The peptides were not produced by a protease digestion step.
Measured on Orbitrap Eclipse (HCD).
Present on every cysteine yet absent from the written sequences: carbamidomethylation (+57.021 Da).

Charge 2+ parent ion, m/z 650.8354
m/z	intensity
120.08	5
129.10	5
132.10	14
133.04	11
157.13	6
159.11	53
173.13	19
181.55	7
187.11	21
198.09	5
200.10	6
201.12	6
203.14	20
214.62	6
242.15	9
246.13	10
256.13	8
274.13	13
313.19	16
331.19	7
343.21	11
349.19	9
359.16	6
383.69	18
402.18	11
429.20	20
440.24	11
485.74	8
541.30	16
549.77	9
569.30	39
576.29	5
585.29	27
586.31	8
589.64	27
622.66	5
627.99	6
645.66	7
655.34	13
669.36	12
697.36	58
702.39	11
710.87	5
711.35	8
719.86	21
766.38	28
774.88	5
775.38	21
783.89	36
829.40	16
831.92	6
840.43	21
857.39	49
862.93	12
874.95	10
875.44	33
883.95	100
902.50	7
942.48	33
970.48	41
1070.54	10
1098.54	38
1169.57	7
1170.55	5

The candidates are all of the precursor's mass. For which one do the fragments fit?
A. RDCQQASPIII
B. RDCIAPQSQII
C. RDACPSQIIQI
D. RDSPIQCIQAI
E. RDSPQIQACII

Answer: D
b and y ions matched: 3 for A, 3 for B, 3 for C, 14 for D and 6 for E.

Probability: 99%
Peak identities: 697.36: b6, 857.39: b7, 970.48: b8, 569.30: b5, 1098.54: b9, 942.48: a8, 585.29: b10²⁺, 429.20: b7²⁺, 203.14: y2, 313.19: y3-H2O, 829.40: a7, 132.10: y1, 669.36: a6, 402.18: internal IQC, 133.04: imm(C(cam)), 1070.54: a9, 349.19: b6²⁺, 549.77: b9²⁺, 485.74: b8²⁺, 1169.57: b10, 359.16: b3, 576.29: b10-H2O²⁺